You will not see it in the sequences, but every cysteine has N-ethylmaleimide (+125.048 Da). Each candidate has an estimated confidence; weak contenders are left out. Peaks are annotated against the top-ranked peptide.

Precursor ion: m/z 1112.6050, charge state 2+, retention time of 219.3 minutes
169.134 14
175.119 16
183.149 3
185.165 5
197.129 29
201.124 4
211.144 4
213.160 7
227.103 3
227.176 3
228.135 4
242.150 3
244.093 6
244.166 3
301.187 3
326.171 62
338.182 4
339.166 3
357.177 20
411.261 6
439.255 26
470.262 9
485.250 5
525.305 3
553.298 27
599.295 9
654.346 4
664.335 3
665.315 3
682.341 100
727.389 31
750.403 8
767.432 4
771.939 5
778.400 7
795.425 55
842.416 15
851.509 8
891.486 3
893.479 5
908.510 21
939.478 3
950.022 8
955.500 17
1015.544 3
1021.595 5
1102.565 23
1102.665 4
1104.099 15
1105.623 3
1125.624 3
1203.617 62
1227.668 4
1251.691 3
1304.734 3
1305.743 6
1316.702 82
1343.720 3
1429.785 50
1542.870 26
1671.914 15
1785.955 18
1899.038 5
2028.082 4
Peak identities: 169.134 a2, 175.119 y1, 197.129 b2, 227.176 int(LI), 228.135 int(LN), 244.093 int(NE), 326.171 b3, 338.182 y2, 339.166 int(ELN-H2O), 357.177 int(ELN), 411.261 a4, 439.255 b4, 470.262 int(LNEL), 485.250 y3, 525.305 a5, 553.298 b5, 599.295 y4, 654.346 a6, 664.335 b6-H2O, 665.315 b6-NH3, 682.341 b6, 727.389 y5, 767.432 a7, 771.939 y12(2+), 778.400 b7-NH3, 795.425 b7, 842.416 y6, 891.486 b8-NH3, 893.479 y14(2+), 908.510 b8, 950.022 y15(2+), 955.500 y7, 1021.595 b9, 1102.565 y8, 1104.099 prec-NH3(2+), 1105.623 b10-NH3, 1203.617 y9, 1251.691 b11-H2O, 1316.702 y10, 1429.785 y11, 1542.870 y12, 1671.914 y13, 1785.955 y14, 1899.038 y15, 2028.082 y16
Proposed peptide: (+26.02)-VAELNELIITFLDKNFYR
ID confidence: fairly high
Alternatives: none found
PTMs: an acetaldehyde adduct on the N-terminus | Precursor mass error: +0.7 ppm | Explained intensity: 91% | Bond coverage: 16 of 17 | From protein: Tubulin-specific chaperone D (Tbcd, Q9VQ78) | Protein positions: 645-662

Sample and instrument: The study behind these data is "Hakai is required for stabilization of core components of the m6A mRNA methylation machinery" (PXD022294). Taxon: Drosophila melanogaster. Experimental condition: strain: S2R+; material: cells; genotype: control knockdown (lacZ dsRNA). Peptides were produced with trypsin as the protease. Acquisition: HCD on Q Exactive Plus.